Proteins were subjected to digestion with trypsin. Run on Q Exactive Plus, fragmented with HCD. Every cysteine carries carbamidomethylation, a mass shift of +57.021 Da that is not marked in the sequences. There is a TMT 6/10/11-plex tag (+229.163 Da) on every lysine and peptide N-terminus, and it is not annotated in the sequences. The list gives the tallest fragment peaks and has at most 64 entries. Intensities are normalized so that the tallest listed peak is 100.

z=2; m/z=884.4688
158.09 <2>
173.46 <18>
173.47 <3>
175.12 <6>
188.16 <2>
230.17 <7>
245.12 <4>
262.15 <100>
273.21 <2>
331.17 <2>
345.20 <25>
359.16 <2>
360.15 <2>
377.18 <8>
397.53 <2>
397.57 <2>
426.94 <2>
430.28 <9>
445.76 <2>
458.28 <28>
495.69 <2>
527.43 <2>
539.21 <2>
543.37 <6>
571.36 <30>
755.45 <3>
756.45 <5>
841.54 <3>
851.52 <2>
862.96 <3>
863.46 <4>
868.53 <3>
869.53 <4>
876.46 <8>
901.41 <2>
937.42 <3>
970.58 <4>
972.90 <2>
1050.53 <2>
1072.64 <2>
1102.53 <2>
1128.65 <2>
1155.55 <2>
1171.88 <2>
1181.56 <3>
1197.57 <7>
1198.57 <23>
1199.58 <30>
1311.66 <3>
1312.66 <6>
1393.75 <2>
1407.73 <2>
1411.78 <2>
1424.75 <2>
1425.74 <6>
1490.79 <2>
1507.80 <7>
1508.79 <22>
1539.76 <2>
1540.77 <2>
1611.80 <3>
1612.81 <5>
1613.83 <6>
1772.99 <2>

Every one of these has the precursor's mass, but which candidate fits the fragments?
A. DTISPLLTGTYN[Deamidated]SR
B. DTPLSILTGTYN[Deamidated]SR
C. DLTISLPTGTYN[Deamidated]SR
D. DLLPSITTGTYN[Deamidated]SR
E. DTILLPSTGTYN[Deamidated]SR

Candidate D. Tally of matched b and y ions: 4 for A, 4 for B, 5 for C, 9 for D and 4 for E.

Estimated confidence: very high, 99%
Ion assignments: 175.12 -> y1; 262.15 -> y2; 377.18 -> y3; 1197.57 -> y11; 345.20 -> b1; 458.28 -> b2; 571.36 -> b3; 755.45 -> b5; 868.53 -> b6; 158.09 -> y1-NH3; 245.12 -> y2-NH3; 359.16 -> y3-H2O; 360.15 -> y3-NH3; 430.28 -> a2; 543.37 -> a3; 230.17 -> cleaved tag